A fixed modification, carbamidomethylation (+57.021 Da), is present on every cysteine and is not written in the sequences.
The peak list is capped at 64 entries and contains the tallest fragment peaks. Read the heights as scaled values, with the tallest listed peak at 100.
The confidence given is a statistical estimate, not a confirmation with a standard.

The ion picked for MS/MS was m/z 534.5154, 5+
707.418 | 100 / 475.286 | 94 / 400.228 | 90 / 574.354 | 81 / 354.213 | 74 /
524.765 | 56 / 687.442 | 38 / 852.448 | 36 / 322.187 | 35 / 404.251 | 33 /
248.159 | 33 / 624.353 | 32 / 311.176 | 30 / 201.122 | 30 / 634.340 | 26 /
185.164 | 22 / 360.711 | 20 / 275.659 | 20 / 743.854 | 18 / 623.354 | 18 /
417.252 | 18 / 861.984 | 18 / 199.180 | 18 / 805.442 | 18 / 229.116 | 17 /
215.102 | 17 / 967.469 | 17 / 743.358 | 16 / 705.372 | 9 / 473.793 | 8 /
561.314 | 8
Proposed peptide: NKLGHAVILLGSEHEGKVVLVAGVTK (prob. 0.90)
Modified residues: none | Calculated mass: 2667.5436 Da | Error: -1.1 ppm | Explained intensity: 39% | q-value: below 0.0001 | Source protein: Alanine--tRNA ligase (alaS, Q88EI8) | Position in protein: 794-819 | Observed mass: 2667.541 Da | Residues the ladder does not order: N1-H5, G11-V19, G23-V24, T25-K26
Explained peaks:
y2: 248.159
b5²⁺: 275.659
b6²⁺: 311.176
b7²⁺: 360.711
y4: 404.251
b8²⁺: 417.252
b9²⁺: 473.793
y5: 475.286
y6: 574.354
y7: 687.442
y16²⁺: 805.442
y17²⁺: 861.984

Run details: The sample was obtained from Pseudomonas putida KT2440. Recorded for this sample: strain: PaW85 (KT2440 isogenic); material: whole cells; genotype: wild type; medium: M9 glucose + casamino acids; time: mid-log phase. Protein digestion was performed with trypsin. Analysis was carried out on LTQ Orbitrap XL.